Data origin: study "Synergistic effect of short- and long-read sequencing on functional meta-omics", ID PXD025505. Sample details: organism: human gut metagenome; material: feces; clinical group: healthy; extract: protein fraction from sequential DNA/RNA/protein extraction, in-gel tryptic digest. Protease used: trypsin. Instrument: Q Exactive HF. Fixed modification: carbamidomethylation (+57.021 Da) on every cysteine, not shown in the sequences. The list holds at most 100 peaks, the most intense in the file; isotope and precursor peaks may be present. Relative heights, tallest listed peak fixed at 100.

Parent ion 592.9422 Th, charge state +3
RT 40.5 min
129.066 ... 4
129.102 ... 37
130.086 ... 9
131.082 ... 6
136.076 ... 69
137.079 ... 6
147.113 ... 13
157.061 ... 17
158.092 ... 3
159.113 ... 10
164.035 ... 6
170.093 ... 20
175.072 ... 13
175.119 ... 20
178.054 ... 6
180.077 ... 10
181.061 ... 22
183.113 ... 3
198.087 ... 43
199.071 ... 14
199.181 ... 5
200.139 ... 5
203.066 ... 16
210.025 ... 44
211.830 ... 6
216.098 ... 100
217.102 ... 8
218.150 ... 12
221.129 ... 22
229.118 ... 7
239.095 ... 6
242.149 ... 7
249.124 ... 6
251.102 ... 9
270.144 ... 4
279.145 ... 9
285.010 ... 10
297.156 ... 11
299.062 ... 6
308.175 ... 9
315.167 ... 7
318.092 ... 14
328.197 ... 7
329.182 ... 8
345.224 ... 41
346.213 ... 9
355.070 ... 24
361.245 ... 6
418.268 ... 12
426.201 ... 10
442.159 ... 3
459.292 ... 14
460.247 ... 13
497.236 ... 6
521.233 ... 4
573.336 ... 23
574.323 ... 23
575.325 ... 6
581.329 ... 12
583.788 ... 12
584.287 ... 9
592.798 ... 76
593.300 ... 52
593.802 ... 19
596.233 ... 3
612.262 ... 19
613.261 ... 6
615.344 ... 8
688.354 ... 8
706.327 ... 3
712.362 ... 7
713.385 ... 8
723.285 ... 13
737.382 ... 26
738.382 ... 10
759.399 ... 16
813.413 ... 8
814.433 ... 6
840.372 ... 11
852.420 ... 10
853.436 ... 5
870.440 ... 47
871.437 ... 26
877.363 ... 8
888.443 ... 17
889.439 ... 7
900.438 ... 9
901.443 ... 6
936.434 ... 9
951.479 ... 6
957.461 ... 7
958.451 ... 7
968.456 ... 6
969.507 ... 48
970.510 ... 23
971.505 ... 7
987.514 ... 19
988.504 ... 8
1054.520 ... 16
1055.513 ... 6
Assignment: SDDYKNPGYYDIQAK, probability 0.99
PTMs: none
Chemical formula: C79H113N19O28
Calculated monoisotopic mass: 1775.8002 Da
Precursor mass error: +2.5 ppm
Share of listed intensity explained: 25%
Termini: one end was not made by the enzyme
Fragment annotation:
129.102 y1-18
130.086 y1-17
136.076 immonium Y
137.079 immonium Y iso1
147.113 y1
175.072 a2
200.139 y2-18
203.066 b2
218.150 y2
279.145 y5-17^2+
318.092 b3
328.197 y3-18
329.182 y3-17
346.213 y3
442.159 internal YYD
459.292 y4
521.233 internal DYKN
574.323 y5
575.325 y5 iso1
596.233 internal PGYYD
723.285 b6
737.382 y6
738.382 y6 iso1
877.363 b8
900.438 y7
901.443 y7 iso1
957.461 y8
1054.520 y9